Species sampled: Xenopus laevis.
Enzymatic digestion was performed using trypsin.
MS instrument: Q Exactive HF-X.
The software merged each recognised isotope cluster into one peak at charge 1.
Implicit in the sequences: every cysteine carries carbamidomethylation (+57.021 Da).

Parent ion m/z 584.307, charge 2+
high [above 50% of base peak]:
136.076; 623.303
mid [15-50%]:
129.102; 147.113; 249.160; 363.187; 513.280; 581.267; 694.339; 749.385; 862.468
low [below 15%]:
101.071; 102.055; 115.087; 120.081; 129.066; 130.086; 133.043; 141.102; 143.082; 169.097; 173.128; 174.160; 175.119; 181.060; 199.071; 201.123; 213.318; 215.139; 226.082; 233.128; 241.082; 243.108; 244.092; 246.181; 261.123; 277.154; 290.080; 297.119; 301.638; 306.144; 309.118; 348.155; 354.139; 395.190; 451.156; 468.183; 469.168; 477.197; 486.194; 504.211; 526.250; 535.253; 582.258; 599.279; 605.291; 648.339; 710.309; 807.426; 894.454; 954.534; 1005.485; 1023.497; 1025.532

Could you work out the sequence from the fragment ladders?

The 2+ precursor ion, m/z 584.307, has neutral mass 1166.599 Da.

The y ladder begins at 19.018 (water plus a proton) and is read from the C-terminus:
y1 147.113: +128.095 = K
y2 246.181: +99.068 = V
y4 535.253: +289.072 = a gap that fits C(+57.02) + E (order open)
y5 648.339: +113.086 = L/I
y6 749.385: +101.046 = T
y7 862.468: +113.083 = L/I
y8 1025.532: +163.064 = Y
From: last y ion; to: whole peptide (MH+); difference: 142.07 = tentatively A + A

Reading from the N-terminal end, the b series starts at a proton (1.007):
b2 143.082: +142.075 = tentatively A + A
b3 306.144: +163.062 = Y

What the steps support is <142.075>YLTL<289.072>VK; they leave the rest open. I and L are not distinguished.

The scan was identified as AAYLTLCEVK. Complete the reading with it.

142.075 = AA (calculated 142.074)
289.072 = C(cam)E (calculated 289.073)
Its calculated mass is 1166.601 Da, and the precursor gives 1166.599.

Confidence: very strong, 99%
Peak assignments:
102.055  immonium E
115.087  a2
129.102  y1-H2O
130.086  y1-NH3
133.043  immonium C(cam)
136.076  immonium Y
143.082  b2
147.113  y1
246.181  y2
306.144  b3
504.211  int TLCE
535.253  y4
648.339  y5
749.385  y6
862.468  y7
1025.532  y8